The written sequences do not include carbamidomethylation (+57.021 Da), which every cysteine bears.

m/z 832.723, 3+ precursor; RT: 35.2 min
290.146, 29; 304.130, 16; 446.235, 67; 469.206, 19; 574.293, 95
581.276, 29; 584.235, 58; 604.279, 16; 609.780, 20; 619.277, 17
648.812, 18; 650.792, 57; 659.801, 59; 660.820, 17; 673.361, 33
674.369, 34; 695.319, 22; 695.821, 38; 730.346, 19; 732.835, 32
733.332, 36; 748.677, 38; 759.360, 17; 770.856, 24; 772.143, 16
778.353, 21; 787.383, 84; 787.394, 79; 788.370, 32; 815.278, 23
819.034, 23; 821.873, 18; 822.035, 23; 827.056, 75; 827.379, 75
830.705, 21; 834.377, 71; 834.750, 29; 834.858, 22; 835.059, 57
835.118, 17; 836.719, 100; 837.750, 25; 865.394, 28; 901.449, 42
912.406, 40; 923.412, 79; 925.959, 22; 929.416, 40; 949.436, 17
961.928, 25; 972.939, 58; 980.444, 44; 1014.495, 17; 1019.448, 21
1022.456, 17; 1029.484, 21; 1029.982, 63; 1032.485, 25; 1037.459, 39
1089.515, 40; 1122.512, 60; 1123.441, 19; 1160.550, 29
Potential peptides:
1. YTGFDPEIGGPTTAGMNNVQGVDR | confident, 99%
Modifications: none
Calculated monoisotopic mass: 2495.1387 Da
Precursor neutral mass: 2495.147 Da
Ion assignments:
y(5) 574.29
y(16)^2 787.38
b(8) 923.41
y(7) 787.39
parent-17^3 827.06
y(4) 446.24
b(5) 584.24
b(9) 980.44
y(8) 901.45
y(10) 1089.52
b(10) 1037.46
y(6) 673.36
y(11) 1160.55
y(2) 290.15
y(9) 1032.49
b(10)-18 1019.45
y(14)^2 730.35
b(4) 469.21
b(3)-18 304.13

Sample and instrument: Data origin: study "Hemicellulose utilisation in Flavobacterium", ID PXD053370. Sample organism: Flavobacterium sp. F52. Whole-cell proteomics of Flavobacterium strains grown on xyloglucan versus glucose as sole carbon source to identify the machinery for xyloglucan utilisation. Triplicate cultures were compared by label-free quantification, revealing an induced polysaccharide utilisation locus (XyGUL). Experimental condition: strain: DSM2064 (UW101); material: whole cells; medium: minimal A medium with xyloglucan. Digestion of the proteins employed trypsin. Spectra from Orbitrap Fusion.